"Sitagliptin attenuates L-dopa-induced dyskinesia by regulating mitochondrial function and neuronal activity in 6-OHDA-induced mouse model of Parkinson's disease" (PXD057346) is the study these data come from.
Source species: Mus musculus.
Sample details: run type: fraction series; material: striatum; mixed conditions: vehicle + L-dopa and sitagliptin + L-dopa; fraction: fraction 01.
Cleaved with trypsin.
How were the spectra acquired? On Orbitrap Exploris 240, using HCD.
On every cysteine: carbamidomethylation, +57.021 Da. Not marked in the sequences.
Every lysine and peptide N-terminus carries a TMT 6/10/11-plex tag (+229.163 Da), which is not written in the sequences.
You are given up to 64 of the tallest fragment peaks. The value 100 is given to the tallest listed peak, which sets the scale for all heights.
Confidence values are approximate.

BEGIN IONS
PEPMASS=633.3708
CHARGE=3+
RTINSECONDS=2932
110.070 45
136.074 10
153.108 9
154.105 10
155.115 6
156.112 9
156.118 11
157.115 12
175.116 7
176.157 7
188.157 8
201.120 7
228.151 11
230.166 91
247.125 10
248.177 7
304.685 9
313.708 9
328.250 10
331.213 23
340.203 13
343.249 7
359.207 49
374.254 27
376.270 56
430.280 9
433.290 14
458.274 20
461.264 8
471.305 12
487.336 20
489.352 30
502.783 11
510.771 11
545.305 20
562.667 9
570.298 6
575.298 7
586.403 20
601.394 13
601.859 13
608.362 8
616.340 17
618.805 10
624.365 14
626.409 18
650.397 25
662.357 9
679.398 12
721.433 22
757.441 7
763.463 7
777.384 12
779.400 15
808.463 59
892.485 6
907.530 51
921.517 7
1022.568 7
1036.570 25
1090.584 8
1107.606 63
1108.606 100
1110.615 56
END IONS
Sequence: IQHALETIHHLK (prob. 0.90)
Modifications: only the fixed ones | Formula: C81[13C]8H146N22[15N]2O21 | Monoisotopic mass: 1897.1303 Da | Error: -20.9 ppm | Matched intensity: 30% | Backbone bonds with an ion: 10 of 11 | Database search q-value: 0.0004 | Source protein: DmX-like protein 2 (Dmxl2, Q8BPN8) | Species: Mus musculus | Stretches of unproven order: L5-E6
Assigned peaks: imm(H) = 110.07 | cleaved tag = 230.17 | b3++ = 304.69 | y3++ = 313.71 | b4++ = 340.20 | b1+ = 343.25 | y1+ = 376.27 | b6++ = 461.26 | b2+ = 471.31 | y2+ = 489.35 | b7-H2O++ = 502.78 | y7-NH3++ = 545.31 | b3+ = 608.36 | y3+ = 626.41 | b4+ = 679.40 | y4+ = 763.46 | b6+ = 921.52 | b7+ = 1022.57